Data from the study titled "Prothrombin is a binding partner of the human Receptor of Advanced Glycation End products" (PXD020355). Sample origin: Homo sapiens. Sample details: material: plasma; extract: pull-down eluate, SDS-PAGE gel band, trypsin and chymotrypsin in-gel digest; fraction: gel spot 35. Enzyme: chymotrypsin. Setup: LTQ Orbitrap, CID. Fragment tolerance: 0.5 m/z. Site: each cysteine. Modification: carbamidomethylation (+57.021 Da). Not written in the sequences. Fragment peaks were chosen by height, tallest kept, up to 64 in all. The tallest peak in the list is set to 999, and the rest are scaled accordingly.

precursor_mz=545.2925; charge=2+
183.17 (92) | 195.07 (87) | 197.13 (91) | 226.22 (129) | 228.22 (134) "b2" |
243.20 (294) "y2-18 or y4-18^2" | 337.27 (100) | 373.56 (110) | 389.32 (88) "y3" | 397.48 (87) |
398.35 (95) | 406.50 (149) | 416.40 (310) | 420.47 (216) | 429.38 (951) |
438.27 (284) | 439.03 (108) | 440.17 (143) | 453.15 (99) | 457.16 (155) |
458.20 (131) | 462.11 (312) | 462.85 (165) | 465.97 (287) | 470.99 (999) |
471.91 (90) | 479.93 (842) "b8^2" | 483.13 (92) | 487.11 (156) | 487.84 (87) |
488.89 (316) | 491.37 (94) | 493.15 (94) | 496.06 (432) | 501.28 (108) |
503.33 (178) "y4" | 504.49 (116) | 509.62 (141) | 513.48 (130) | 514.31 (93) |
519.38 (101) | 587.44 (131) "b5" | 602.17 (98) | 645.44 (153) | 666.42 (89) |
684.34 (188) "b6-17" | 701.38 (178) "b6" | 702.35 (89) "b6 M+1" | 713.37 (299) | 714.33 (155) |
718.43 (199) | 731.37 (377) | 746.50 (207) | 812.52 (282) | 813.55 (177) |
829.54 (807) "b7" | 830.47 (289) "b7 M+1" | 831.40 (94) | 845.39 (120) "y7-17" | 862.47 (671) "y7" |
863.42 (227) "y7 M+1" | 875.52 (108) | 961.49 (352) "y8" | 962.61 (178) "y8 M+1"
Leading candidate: KVTEENKEL
Conf.: very high
Modifications: none; Elemental formula: C46H80N12O18; Calculated monoisotopic mass: 1088.5714 Da; Mass error: -0.8 ppm; Matched intensity: 34%; Cleavages seen: 6 of 8; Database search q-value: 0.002; Source protein: Thrombospondin-1 (THBS1, P07996); Residues: 300-308; Organism: Homo sapiens